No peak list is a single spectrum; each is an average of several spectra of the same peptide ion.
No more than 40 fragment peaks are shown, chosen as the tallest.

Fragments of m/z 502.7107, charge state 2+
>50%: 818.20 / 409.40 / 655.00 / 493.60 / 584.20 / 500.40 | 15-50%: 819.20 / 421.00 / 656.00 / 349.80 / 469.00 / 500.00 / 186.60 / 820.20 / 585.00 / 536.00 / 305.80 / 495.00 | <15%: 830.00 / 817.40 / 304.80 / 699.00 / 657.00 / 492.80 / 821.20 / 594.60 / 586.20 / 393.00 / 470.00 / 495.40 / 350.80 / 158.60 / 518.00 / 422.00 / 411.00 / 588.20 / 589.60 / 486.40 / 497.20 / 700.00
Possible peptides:
- GEYADYMR	99%
Modifications: none
Elemental formula: C43H61N11O15S
Calculated monoisotopic mass: 1003.4069 Da
Share of listed intensity explained: 70%
Bonds covered: 6 of 7
Order not fixed by the main ion series: G1-E2
Peaks accounted for:
| m/z | ion |
|---|---|
| 186.60 | b2 |
| 305.80 | y2 |
| 349.80 | b3 |
| 350.80 | b3 M+1 |
| 409.40 | y6²⁺ |
| 421.00 | b4 |
| 422.00 | b4 M+1 |
| 469.00 | y3 |
| 470.00 | y3 M+1 |
| 493.60 | p-H2O²⁺ |
| 518.00 | b5-H2O |
| 536.00 | b5 |
| 584.20 | y4 |
| 655.00 | y5 |
| 656.00 | y5 M+1 |
| 699.00 | b6 |
| 700.00 | b6 M+1 |
| 818.20 | y6 |
| 819.20 | y6 M+1 |
| 830.00 | b7 |

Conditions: Species of origin: Danio rerio. The spectra were recorded with CID fragmentation. The fragment scans are low resolution (about ±0.5 m/z).